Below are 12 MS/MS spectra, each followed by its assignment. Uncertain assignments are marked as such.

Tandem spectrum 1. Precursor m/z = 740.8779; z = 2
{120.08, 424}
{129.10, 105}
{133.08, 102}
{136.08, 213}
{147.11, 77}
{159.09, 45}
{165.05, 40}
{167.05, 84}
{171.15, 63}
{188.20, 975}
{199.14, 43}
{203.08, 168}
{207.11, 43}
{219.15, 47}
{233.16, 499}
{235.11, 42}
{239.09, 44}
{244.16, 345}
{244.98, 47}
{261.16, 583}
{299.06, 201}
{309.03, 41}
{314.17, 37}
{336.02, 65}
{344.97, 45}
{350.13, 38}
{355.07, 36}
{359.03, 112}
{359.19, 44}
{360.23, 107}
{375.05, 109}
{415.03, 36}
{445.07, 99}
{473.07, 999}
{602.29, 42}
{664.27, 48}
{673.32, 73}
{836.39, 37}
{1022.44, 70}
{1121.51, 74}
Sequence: no reliable match
Neutral mass: 1479.741 Da

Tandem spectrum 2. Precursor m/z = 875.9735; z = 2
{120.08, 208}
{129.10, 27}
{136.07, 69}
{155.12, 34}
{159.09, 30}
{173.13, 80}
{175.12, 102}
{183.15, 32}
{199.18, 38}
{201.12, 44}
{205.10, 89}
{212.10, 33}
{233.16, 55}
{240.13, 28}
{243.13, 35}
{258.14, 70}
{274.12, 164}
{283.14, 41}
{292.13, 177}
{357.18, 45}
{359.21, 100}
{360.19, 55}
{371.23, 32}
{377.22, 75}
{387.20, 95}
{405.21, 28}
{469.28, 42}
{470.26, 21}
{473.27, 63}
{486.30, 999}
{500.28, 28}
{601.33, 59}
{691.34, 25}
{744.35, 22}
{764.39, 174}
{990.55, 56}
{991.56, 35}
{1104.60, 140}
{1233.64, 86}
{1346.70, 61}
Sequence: KEFIENALINTTTEK, 80%
Neutral mass: 1749.932 Da
Fragment ions: y9 at 990.55, y10 at 1104.60, y11 at 1233.64, y12 at 1346.70, b2 at 258.14, b3 at 405.21, y1-H2O at 129.10, b2-H2O at 240.13, b3-H2O at 387.20, b4-H2O at 500.28, b6-NH3 at 744.35, a3 at 377.22, internal IEN at 357.18, immonium F at 120.08

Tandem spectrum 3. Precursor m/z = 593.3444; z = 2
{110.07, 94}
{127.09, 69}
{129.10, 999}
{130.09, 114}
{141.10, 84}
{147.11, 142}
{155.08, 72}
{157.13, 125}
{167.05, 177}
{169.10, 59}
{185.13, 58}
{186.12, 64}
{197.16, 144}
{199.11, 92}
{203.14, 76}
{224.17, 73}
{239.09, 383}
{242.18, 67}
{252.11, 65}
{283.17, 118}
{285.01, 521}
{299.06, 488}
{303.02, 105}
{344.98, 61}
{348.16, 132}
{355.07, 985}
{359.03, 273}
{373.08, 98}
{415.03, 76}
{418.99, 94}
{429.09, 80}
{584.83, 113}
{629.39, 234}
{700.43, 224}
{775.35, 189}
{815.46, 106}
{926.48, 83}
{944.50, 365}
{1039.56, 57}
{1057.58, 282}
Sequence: KLEDAPK[Carbamidomethyl]SIK, 70%
Neutral mass: 1184.674 Da
Fragment ions: y1 at 147.11, y5 at 629.39, y6 at 700.43, y7 at 815.46, y8 at 944.50, y9 at 1057.58, b2 at 242.18, b8 at 926.48, b9 at 1039.56, y1-H2O at 129.10, y1-NH3 at 130.09, b2-H2O at 224.17, parent-NH3 2+ at 584.83

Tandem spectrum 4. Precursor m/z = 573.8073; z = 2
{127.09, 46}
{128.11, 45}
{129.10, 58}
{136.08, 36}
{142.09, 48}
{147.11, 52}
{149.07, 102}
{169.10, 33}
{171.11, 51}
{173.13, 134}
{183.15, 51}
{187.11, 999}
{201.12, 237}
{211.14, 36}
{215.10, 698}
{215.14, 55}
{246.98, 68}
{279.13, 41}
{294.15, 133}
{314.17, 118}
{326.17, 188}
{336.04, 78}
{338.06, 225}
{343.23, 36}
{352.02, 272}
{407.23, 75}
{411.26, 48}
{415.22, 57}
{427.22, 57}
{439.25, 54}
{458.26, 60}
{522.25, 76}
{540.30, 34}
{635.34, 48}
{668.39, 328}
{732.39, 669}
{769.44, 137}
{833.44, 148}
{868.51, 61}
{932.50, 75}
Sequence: DVVTPLDIM[Oxidation]K, 99%
Theoretical neutral mass: 1145.6002 Da; Cleavages seen: 7 of 9; Neutral mass: 1145.600 Da
Fragment ions: y1 at 147.11, y2 at 294.15, y3 at 407.23, y5 at 635.34, y6 at 732.39, y7 at 833.44, y8 at 932.50, b2 at 215.10, b3 at 314.17, b4 at 415.22, y1-H2O at 129.10, y3-CH4SO at 343.23, y4-CH4SO at 458.26, y6-CH4SO at 668.39, y7-CH4SO at 769.44, y8-CH4SO at 868.51, a2 at 187.11, internal VT-CO at 173.13, internal PL-CO at 183.15, internal VT at 201.12, internal PL at 211.14, internal PLD at 326.17, internal VTPL at 411.26, internal TPLD at 427.22, internal PLDI at 439.25

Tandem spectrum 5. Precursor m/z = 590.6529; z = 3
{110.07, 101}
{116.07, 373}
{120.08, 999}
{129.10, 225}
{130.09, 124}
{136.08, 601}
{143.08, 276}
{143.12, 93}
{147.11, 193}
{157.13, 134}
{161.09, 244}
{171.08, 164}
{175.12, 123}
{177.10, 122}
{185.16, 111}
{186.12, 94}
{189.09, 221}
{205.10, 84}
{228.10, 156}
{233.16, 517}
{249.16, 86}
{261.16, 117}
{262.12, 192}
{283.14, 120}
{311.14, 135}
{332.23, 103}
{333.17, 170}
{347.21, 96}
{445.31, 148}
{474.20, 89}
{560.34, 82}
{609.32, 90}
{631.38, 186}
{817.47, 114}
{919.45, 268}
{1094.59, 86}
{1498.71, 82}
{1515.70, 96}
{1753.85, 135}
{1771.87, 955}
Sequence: STGFGLIYNSVADLK[Carbamidomethyl]K, 90%
Theoretical neutral mass: 1768.9359 Da; Cleavages seen: 8 of 15; Neutral mass: 1768.937 Da
Fragment ions: y1 at 147.11, y2 at 332.23, y3 at 445.31, y4 at 560.34, y5 at 631.38, y7 at 817.47, y9 at 1094.59, b2 at 189.09, y1-H2O at 129.10, y1-NH3 at 130.09, b2-H2O at 171.08, b3-H2O at 228.10, a2 at 161.09, internal GF-CO at 177.10, internal GF at 205.10, internal GFG at 262.12, immonium F at 120.08, immonium Y at 136.08

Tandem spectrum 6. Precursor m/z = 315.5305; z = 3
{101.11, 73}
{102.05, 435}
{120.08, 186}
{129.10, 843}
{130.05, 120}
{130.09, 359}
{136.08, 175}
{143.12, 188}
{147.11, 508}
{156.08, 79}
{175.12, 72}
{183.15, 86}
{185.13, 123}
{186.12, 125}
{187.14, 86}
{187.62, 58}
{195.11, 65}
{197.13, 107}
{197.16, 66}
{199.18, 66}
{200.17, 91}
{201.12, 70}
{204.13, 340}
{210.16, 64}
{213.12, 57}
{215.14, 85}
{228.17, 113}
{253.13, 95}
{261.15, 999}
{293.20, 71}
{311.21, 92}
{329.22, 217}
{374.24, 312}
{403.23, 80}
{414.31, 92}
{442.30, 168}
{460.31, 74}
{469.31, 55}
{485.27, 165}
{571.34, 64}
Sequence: KVTLELGGK, 85%
Theoretical neutral mass: 943.5702 Da; Cleavages seen: 7 of 8; Neutral mass: 943.570 Da
Fragment ions: y1 at 147.11, y2 at 204.13, y3 at 261.15, y4 at 374.24, y4 2+ at 187.62, b2 at 228.17, b3 at 329.22, b4 at 442.30, b5 at 571.34, y1-H2O at 129.10, y1-NH3 at 130.09, y2-H2O at 186.12, y5-H2O at 485.27, b2-H2O at 210.16, b3-H2O at 311.21, a1 at 101.11, a2 at 200.17, a4 at 414.31, internal TL-CO at 187.14, internal TL-H2O at 197.13, internal VT at 201.12, internal TL at 215.14, immonium E at 102.05

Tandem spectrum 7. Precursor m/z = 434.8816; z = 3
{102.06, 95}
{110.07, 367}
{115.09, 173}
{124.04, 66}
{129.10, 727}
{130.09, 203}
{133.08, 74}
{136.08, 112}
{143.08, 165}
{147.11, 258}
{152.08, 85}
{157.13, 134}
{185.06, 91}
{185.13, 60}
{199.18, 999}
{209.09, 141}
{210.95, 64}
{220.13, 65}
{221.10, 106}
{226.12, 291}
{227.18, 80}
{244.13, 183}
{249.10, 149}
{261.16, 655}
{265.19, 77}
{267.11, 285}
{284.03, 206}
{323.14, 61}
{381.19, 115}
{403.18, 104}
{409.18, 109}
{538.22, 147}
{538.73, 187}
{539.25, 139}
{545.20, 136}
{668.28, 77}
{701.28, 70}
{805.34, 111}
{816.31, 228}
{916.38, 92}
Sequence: LIAEAKEEYAK + a potassium ion in place of a proton (+37.956 Da) (site open), 30%
Neutral mass: 1301.623 Da
Fragment ions: y1 at 147.11, y6 at 805.34, y6 2+ at 403.18, y9 2+ at 538.73, b2 at 227.18, y1-H2O at 129.10, y1-NH3 at 130.09, a2 at 199.18, immonium E at 102.06, immonium Y at 136.08

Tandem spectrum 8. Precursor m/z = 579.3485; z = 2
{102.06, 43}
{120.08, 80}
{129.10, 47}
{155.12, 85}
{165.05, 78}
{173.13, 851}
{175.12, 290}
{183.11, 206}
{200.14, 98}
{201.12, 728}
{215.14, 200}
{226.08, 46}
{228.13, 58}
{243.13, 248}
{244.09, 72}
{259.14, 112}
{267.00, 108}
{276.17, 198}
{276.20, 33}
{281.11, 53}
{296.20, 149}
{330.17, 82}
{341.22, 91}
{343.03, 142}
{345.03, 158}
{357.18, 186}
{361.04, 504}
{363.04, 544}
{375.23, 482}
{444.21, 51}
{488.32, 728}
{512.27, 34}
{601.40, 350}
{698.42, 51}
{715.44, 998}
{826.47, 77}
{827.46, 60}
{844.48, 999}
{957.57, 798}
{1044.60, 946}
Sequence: ISLGKP[Oxidation]INTAK, 30%
Neutral mass: 1156.682 Da
Fragment ions: y8 at 844.48, y9 at 957.57, y10 at 1044.60, b2 at 201.12, y1-H2O at 129.10, y2-H2O at 200.14, y8-H2O at 826.47, y8-NH3 at 827.46, b2-H2O at 183.11, b3-H2O at 296.20, a2 at 173.13, internal IN at 228.13

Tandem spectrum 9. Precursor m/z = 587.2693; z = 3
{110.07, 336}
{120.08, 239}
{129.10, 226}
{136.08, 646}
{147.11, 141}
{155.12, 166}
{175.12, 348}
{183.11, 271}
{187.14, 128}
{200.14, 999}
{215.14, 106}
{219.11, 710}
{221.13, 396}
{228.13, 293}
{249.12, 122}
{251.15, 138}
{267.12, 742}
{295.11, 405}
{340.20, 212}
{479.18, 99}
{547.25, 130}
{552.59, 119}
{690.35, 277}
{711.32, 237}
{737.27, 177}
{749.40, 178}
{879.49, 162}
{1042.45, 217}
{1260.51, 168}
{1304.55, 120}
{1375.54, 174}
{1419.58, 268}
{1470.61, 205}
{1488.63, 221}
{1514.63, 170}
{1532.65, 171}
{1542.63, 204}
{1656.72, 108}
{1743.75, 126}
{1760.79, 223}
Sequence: NLIDENYGLASTQQR plus a calcium ion in place of two protons (+37.947 Da), site not determined, 40%
Neutral mass: 1758.786 Da
Fragment ions: y1 at 175.12, y6 at 690.35, y11 at 1304.55, y12 at 1419.58, y13 at 1532.65, b2 at 228.13, b6 at 737.27, y13-H2O at 1514.63, a2 at 200.14, immonium Y at 136.08

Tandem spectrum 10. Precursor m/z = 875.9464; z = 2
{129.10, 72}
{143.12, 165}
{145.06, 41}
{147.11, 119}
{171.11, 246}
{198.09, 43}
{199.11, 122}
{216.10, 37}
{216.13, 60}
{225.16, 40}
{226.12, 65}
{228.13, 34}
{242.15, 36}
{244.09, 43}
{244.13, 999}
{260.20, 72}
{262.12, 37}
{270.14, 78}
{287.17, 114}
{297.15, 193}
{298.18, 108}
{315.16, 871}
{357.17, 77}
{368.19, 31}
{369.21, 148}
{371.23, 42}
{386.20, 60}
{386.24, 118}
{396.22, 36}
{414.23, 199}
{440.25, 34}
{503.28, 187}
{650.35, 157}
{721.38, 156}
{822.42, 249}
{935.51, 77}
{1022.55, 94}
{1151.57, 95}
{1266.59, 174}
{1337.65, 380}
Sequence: KDAVYISNIDENELK, 90%
Theoretical neutral mass: 1749.8785 Da; Cleavages seen: 6 of 14; Neutral mass: 1749.878 Da
Fragment ions: y1 at 147.11, y2 at 260.20, y4 at 503.28, y11 at 1337.65, b2 at 244.13, b3 at 315.16, b4 at 414.23, y1-H2O at 129.10, y3-H2O at 371.23, b2-H2O at 226.12, b3-H2O at 297.15, b4-H2O at 396.22, a2 at 216.13, a3 at 287.17, internal AV-CO at 143.12, internal AV at 171.11, internal EN-CO at 216.10, internal NI at 228.13, internal EN at 244.09, internal NEL at 357.17

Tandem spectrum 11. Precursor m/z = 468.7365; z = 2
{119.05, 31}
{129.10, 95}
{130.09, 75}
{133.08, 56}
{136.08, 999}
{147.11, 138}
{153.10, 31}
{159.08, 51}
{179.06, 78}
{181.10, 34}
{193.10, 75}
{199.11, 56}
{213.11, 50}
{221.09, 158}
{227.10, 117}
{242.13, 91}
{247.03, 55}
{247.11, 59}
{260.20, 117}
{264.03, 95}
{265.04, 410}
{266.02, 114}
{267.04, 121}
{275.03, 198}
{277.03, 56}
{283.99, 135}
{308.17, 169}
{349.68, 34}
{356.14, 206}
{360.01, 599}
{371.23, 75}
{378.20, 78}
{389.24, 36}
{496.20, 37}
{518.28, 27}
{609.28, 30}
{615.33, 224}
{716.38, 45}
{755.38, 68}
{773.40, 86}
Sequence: unassigned
Neutral mass: 935.458 Da

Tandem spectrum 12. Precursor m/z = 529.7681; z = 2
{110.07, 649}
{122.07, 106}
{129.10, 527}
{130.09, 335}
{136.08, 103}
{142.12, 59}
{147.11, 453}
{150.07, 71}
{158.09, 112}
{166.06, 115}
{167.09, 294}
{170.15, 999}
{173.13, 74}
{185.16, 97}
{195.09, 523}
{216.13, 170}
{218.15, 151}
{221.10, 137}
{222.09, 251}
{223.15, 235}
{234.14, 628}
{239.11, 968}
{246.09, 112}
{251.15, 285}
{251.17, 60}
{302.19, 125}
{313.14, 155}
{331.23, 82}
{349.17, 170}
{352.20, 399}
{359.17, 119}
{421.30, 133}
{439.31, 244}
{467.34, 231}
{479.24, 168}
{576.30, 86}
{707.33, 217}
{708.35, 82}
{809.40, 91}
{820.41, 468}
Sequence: THLGFD[Carbamidomethyl]PSK, 70%
Neutral mass: 1057.522 Da
Fragment ions: y1 at 147.11, y2 at 234.14, y6 at 707.33, y7 at 820.41, y8 2+ at 479.24, b2 at 239.11, b3 at 352.20, y1-H2O at 129.10, y1-NH3 at 130.09, y2-H2O at 216.13, b2-H2O at 221.10, internal HL-CO at 223.15, internal HL at 251.15, immonium H at 110.07

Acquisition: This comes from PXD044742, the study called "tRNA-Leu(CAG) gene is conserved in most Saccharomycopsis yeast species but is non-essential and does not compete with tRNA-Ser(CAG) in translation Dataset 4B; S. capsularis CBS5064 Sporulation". The analysed material came from Saccharomycopsis capsularis. The study asks whether the conserved tRNA-Leu(CAG) gene of Saccharomycopsis yeasts causes CUG codons to be read as leucine as well as serine, particularly in meiosis and sporulation genes. This dataset holds shotgun proteomics of sporulating Saccharomycopsis capsularis strain CBS 5064 cultures, searched for CUG-site amino acid identity. Cells scraped from sporulation plates; PreOmics iST lysis, reduction, alkylation, LysC/trypsin digestion, with or without iST fractionation; C18 nanoLC (60 or 180 min) on Q Exactive, data-dependent top-12 HCD. Cleaved with trypsin. Which instrument? Q Exactive. The software merged each recognised isotope cluster into one peak at charge 1.